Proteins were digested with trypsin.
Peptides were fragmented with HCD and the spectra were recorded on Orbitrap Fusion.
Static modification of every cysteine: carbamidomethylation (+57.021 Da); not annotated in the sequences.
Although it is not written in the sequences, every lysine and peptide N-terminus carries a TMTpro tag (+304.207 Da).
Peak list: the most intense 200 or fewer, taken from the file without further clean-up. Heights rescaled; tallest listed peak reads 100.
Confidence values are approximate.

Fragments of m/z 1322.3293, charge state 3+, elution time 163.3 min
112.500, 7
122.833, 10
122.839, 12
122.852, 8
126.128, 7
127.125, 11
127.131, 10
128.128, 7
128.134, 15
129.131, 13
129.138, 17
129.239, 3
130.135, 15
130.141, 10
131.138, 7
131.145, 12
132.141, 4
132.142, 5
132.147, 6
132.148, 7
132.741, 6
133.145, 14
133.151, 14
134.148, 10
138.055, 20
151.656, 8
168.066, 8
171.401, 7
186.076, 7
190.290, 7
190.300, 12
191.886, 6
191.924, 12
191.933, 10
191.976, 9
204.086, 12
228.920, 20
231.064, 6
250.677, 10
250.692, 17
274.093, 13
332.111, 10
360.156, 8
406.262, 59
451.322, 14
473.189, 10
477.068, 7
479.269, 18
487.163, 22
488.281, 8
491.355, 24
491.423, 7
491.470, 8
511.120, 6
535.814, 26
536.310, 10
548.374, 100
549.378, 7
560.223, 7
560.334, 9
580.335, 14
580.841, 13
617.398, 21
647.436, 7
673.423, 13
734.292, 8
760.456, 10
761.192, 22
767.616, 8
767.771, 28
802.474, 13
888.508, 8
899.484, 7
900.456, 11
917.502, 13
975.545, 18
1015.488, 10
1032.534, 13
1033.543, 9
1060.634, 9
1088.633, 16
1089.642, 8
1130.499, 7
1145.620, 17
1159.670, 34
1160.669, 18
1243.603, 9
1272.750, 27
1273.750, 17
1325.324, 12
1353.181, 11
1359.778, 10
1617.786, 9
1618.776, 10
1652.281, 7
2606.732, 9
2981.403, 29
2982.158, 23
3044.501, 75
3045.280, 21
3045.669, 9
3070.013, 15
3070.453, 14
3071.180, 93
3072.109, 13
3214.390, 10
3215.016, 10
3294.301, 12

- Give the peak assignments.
  * 451.322 = y_1 +K
* 548.374 = y_2 +P
* 900.456 = y_5 +GQS[Phospho]
* 1015.488 = y_6 +D
* 1130.499 = y_7 +D
* 1243.603 = y_8 +L
* 406.262 = b_1 +T
* 560.334 = b_3 +PG
* 673.423 = b_4 +L
* 760.456 = b_5 +S
* 888.508 = b_6 +Q
* 975.545 = b_7 +S
* 1088.633 = b_8 +L
* 1159.670 = b_9 +A
* 1272.750 = b_10 +L
* 1359.778 = b_11 +S
* 617.398 = y_3-H3PO4
* 802.474 = y_5-H3PO4
* 917.502 = y_6-H3PO4
* 1032.534 = y_7-H3PO4
* 1145.620 = y_8-H3PO4
* 1617.786 = y_12-H3PO4
* 1060.634 = a_8
* 332.111 = int. SDE
* 473.189 = int. IDDE
* 126.128 = tag reporter
* 127.125 = tag reporter
* 127.131 = tag reporter
* 128.128 = tag reporter
* 128.134 = tag reporter
* 129.131 = tag reporter
* 129.138 = tag reporter
* 130.135 = tag reporter
* 130.141 = tag reporter
* 131.138 = tag reporter
* 131.145 = tag reporter
* 132.141 = tag reporter
* 132.142 = tag reporter
* 132.147 = tag reporter
* 132.148 = tag reporter
* 133.145 = tag reporter
* 133.151 = tag reporter
* 134.148 = tag reporter
* 549.378 = y_2 M+1
* 1033.543 = y_7-H3PO4 M+1
* 1089.642 = b_8 M+1
* 1160.669 = b_9 M+1
* 1273.750 = b_10 M+1
* 1618.776 = y_12-H3PO4 M+1

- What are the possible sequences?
  * TPGLSQSLALSSDESLDMIDDEILDDGQS[Phospho]PK | 90%

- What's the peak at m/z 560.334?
  m/z 560.334 is identified as b_3, representing the first 3 residues (TPG), charge 1+.

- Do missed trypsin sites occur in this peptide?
  It has none.

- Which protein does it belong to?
  Neurabin-1 (Ppp1r9a, Q7TN74), residues 947 to 977.

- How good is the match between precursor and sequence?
  Computed m/z 1322.3088, giving +15.5 ppm error.